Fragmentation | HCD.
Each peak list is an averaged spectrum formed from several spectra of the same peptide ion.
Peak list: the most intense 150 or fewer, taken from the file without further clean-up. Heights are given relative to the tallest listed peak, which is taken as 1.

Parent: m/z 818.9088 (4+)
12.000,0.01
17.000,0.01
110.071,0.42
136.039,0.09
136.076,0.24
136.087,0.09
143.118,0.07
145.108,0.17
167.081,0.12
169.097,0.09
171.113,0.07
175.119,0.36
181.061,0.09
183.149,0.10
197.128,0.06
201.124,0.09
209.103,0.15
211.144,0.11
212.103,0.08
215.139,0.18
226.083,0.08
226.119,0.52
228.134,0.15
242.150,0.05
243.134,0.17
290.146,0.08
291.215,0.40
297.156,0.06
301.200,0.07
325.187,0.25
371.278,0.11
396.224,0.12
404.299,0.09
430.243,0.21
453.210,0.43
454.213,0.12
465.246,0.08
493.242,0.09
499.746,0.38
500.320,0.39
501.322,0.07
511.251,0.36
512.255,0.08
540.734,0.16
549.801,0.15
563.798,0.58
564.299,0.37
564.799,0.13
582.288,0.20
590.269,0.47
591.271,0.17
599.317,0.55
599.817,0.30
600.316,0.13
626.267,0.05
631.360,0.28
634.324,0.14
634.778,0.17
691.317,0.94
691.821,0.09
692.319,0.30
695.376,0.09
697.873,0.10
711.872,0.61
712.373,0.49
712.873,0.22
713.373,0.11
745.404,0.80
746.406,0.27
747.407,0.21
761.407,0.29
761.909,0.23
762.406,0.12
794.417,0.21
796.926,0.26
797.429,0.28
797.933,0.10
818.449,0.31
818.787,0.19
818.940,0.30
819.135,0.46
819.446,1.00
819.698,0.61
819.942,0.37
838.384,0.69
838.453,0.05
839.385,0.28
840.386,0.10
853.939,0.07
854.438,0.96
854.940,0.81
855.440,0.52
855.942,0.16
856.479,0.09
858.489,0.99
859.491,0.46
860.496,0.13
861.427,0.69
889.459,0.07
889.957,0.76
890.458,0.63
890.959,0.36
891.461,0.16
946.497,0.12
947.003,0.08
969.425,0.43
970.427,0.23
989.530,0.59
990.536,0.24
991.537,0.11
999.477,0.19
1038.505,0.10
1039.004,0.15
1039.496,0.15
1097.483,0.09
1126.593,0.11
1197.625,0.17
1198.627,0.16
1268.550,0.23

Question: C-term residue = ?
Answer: Arginine, written R.

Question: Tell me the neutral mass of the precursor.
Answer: 3271.606 Da. Working: subtract the proton mass 1.00728 from the m/z, then multiply by 4.

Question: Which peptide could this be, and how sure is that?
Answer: {"[iTRAQ4plex]-LLEMNLMHAPQVADAILGNQMFTHYDR": "99%"}

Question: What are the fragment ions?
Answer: [(858.489, "b6+"), (854.438, "b14++"), (691.317, "y5+"), (854.940, "b14++ iso1"), (745.404, "b5+"), (889.957, "b15++"), (838.384, "y6+"), (890.458, "b15++ iso1"), (711.872, "b11++"), (989.530, "b7+"), (563.798, "b8++"), (599.317, "b9++"), (855.440, "b14++ iso2"), (226.119, "internal-PQ"), (712.373, "b11++ iso1"), (590.269, "y4+"), (859.491, "b6+ iso1"), (969.425, "y7+"), (453.210, "y3+"), (110.071, "Imm-H"), (500.320, "b3+"), (564.299, "b8++ iso1"), (511.251, "internal-PQVAD"), (890.959, "b15++ iso2"), (175.119, "y1+"), (692.319, "y5+ iso1"), (599.817, "b9++ iso1"), (761.407, "b12++"), (631.360, "b4+"), (839.385, "y6+ iso1"), (797.429, "b13++ iso1"), (746.406, "b5+ iso1"), (796.926, "b13++"), (325.187, "internal-PQV"), (990.536, "b7+ iso1"), (136.076, "Imm-Y"), (1268.550, "y10+"), (970.427, "y7+ iso1"), (761.909, "b12++ iso1"), (712.873, "b11++ iso2"), (747.407, "b5+ iso2"), (582.288, "internal-PQVADA"), (215.139, "internal-LE-CO"), (243.134, "internal-LE"), (145.108, "whole tag"), (591.271, "y4+ iso1"), (634.778, "y10++"), (1197.625, "b9+"), (855.942, "b14++ iso3"), (1198.627, "b9+ iso1"), (540.734, "y8-NH3++"), (891.461, "b15++ iso3"), (1039.496, "y18++ iso2"), (228.134, "internal-NL"), (1039.004, "y18++ iso1"), (209.103, "internal-HA"), (600.316, "b9++ iso2"), (564.799, "b8++ iso2"), (860.496, "b6+ iso2"), (454.213, "y3+ iso1"), (946.497, "b16++"), (396.224, "internal-APQV"), (762.406, "b12++ iso2"), (1126.593, "b8+"), (991.537, "b7+ iso2"), (371.278, "b2+"), (713.373, "b11++ iso3"), (1038.505, "y18++"), (797.933, "b13++ iso2"), (840.386, "y6+ iso2"), (1097.483, "y8+"), (169.097, "internal-AP"), (290.146, "y2+"), (947.003, "b16++ iso1"), (512.255, "internal-PQVAD iso1"), (143.118, "internal-VA-CO"), (501.322, "b3+ iso1"), (171.113, "internal-VA"), (297.156, "internal-APQ"), (626.267, "y10-NH3++")]

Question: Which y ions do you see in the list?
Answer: y1, y2, y3, y4, y5, y6, y7, y8, y10 and y18.

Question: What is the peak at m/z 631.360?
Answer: The ion at m/z 631.360 is b4+, corresponding to the first 4 residues (LLEM), charge 1+.

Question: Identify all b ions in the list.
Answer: b2, b3, b4, b5, b6, b7, b8, b9, b11, b12, b13, b14, b15 and b16.